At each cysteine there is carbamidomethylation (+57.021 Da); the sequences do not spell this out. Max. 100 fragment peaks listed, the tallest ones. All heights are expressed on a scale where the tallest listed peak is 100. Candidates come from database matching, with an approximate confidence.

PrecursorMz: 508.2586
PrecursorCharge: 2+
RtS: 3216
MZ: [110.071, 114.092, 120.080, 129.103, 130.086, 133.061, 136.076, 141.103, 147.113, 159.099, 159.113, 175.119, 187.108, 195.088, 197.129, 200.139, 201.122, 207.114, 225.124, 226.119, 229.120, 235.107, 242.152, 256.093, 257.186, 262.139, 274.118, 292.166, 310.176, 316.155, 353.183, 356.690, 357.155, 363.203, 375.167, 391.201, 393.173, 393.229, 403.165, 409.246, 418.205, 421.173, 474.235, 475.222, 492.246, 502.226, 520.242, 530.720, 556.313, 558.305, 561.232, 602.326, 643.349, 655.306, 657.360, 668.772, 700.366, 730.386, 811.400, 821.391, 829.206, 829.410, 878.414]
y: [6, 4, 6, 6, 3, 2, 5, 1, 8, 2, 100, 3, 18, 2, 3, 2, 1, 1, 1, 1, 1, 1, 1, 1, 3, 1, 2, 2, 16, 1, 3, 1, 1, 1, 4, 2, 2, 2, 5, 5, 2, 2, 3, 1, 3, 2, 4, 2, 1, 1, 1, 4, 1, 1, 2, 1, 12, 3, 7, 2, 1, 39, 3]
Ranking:
1. SVEGSFVYK, almost certain, 99%
Modified residues: none; Elemental formula: C47H70N10O15; Precursor error: +0.4 ppm; Explained intensity: 73%; Bond coverage: 7 of 8; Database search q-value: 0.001; Protein match: Rab GDP dissociation inhibitor (RvY_05179-1, A0A1D1UU58); Location: 103-111; Taxon: Ramazzottius varieornatus; Measured neutral mass: 1014.503 Da; Residues whose order the peaks leave open: S1-V2
Identified fragments: 120.080 immonium F; 129.103 y(1)-H2O; 130.086 y(1)-NH3; 136.076 immonium Y; 147.113 y(1); 159.113 a(2); 187.108 b(2); 201.122 int. VE-CO; 207.114 int. SF-CO; 229.120 int. VE; 235.107 int. SF; 292.166 y(2)-H2O; 310.176 y(2); 316.155 b(3); 391.201 int. GSFV; 409.246 y(3); 421.173 int. EGSF; 556.313 y(4); 643.349 y(5); 700.366 y(6); 811.400 y(7)-H2O; 829.410 y(7)

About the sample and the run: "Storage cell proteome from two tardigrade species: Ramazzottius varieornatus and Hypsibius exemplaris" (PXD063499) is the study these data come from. Organisms in this study: Ramazzottius varieornatus and Hypsibius exemplaris. Experimental condition: material: storage cells; treatment: starved 48 h. The protease used was trypsin. MS2 spectra: HCD, acquired on Orbitrap Exploris 480.